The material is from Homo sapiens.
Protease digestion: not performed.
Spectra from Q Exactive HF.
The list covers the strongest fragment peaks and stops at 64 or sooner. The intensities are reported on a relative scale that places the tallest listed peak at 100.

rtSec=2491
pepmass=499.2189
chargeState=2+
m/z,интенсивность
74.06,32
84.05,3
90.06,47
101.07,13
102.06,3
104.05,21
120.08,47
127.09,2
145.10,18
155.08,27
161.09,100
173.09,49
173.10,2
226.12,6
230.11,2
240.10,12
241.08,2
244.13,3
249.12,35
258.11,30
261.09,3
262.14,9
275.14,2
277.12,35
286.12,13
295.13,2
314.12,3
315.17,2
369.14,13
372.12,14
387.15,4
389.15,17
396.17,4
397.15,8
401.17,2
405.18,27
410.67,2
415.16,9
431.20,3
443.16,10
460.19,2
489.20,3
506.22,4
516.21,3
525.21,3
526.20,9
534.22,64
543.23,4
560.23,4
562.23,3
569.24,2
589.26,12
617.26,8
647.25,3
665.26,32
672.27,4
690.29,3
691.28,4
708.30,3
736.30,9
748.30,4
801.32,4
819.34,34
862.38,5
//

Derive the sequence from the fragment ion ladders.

The 2+ precursor ion, m/z 499.2189, has neutral mass 996.423 Da.

y series (read from the C-terminus; start 19.018, water plus a proton):
y1 90.06: +71.04 = A
y2 161.09: +71.03 = A
y3 262.14: +101.05 = T
What remains between the final y ion and the whole peptide (MH+)? 735.29 = a gap (residues unknown)

Starting from a proton (1.007), the b series reads from the N-terminus:
b2 277.12: +276.11 = perhaps E + F (order unknown)
b3 405.18: +128.06 = Q
b4 534.22: +129.04 = E
b5 665.26: +131.04 = M
b6 736.30: +71.04 = A
End of the b ladder to MH+ - H2O: 243.12 = perhaps D + K, or G + W, or R + S (order unknown)

That gives [gap 276.11]QEMATAA; these steps do not settle the rest.

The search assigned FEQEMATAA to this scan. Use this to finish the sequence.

The gap of 276.11 is FE, calculated 276.111.
Calculated mass 996.422 Da; observed 996.423 Da.

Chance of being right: 0.99
Peak labels: 74.06 -> imm. T; 84.05 -> imm. E-H2O; 90.06 -> y1; 101.07 -> imm. Q; 102.06 -> imm. E; 104.05 -> imm. M; 120.08 -> imm. F; 145.10 -> int AT-CO; 155.08 -> int AT-H2O; 161.09 -> y2; 173.09 -> int AT; 230.11 -> int EQ-CO; 240.10 -> int EQ-H2O; 244.13 -> y3-H2O; 249.12 -> a2; 258.11 -> int EQ; 261.09 -> int EM; 262.14 -> y3; 277.12 -> b2; 315.17 -> y4-H2O; 369.14 -> int EQE-H2O; 387.15 -> int EQE; 389.15 -> int QEM; 405.18 -> b3; 460.19 -> int QEMA; 506.22 -> a4; 516.21 -> b4-H2O; 534.22 -> b4; 647.25 -> b5-H2O; 665.26 -> b5; 708.30 -> a6; 736.30 -> b6; 819.34 -> b7-H2O